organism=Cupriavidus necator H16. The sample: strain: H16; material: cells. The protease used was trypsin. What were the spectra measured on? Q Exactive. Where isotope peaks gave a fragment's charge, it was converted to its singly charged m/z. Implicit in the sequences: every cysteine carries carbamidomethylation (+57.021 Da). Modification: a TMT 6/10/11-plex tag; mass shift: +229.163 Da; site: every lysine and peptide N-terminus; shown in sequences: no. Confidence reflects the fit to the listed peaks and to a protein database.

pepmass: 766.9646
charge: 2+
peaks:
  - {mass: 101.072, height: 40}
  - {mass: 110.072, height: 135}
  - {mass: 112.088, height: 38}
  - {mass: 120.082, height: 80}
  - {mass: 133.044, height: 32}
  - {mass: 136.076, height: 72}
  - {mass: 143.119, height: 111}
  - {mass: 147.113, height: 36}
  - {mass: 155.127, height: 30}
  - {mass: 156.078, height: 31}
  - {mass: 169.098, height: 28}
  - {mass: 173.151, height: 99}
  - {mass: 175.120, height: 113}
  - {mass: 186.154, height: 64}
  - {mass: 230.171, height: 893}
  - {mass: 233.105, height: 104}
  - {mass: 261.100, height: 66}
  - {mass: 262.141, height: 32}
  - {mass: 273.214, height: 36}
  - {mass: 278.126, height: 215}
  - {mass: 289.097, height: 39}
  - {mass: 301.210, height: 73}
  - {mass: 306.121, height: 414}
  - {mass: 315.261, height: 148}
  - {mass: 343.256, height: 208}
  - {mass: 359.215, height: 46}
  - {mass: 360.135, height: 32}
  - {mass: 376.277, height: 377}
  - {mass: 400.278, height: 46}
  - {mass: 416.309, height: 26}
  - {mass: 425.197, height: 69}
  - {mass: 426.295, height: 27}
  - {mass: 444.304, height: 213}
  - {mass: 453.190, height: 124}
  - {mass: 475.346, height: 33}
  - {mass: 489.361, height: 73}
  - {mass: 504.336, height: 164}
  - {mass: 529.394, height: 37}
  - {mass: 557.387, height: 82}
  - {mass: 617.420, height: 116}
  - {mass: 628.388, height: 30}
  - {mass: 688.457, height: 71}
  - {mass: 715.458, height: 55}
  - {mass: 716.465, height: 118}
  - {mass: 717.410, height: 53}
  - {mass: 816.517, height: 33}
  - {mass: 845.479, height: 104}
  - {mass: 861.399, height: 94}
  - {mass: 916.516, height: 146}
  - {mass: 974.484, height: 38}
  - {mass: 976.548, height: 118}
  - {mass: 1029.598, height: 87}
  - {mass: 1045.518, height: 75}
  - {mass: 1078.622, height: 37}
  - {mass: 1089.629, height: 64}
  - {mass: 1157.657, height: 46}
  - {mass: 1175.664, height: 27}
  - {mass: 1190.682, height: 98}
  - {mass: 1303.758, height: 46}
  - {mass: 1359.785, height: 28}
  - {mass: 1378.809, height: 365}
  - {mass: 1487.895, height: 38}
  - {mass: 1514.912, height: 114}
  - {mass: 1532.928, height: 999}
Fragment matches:
* 376.277 = y1
* 504.336 = y2
* 617.420 = y3
* 688.457 = y4
* 816.517 = y5
* 976.548 = y6
* 1089.629 = y7
* 1190.682 = y8
* 343.256 = b1
* 444.304 = b2
* 557.387 = b3
* 845.479 = b5
* 916.516 = b6
* 1029.598 = b7
* 1157.657 = b8
* 426.295 = b2-H2O
* 315.261 = a1
* 416.309 = a2
* 529.394 = a3
* 1532.928 = precursor
* 360.135 = int(CQA)
* 101.072 = Imm-Q
* 133.044 = Imm-C(cam)
* 230.171 = intact tag
Candidate: LTICQAIQK
Estimated probability: 0.99
PTMs: only the fixed ones | Molecular formula: C62[13C]8H123N15[15N]2O18S | Matched intensity: 56% | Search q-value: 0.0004 | Measured neutral mass: 1531.915 Da | Order not fixed by the main ion series: none